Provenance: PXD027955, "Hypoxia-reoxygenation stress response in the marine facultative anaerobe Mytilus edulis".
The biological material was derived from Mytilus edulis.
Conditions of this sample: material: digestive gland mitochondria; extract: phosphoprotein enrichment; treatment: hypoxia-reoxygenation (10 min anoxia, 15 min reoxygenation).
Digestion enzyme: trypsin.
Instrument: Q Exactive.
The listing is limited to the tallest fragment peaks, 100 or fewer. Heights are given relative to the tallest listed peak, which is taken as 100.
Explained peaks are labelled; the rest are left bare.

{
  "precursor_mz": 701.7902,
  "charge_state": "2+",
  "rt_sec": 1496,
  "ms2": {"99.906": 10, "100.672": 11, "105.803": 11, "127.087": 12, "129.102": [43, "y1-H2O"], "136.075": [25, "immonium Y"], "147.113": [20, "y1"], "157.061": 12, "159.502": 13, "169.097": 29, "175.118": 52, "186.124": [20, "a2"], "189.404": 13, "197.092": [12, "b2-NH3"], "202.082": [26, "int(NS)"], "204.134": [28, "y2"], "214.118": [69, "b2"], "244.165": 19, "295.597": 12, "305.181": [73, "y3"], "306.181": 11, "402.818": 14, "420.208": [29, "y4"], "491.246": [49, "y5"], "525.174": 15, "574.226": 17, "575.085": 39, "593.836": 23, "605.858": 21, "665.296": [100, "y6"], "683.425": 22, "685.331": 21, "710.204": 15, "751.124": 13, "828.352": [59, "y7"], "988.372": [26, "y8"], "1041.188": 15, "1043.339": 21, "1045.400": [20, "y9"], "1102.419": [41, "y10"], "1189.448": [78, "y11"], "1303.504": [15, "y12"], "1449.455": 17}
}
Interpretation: VNSGGC[+57.0215]YC[+71.0371]ADTGK
Confidence in the match: 90%
Next best: none close
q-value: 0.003 | Precursor neutral mass: 1401.566 Da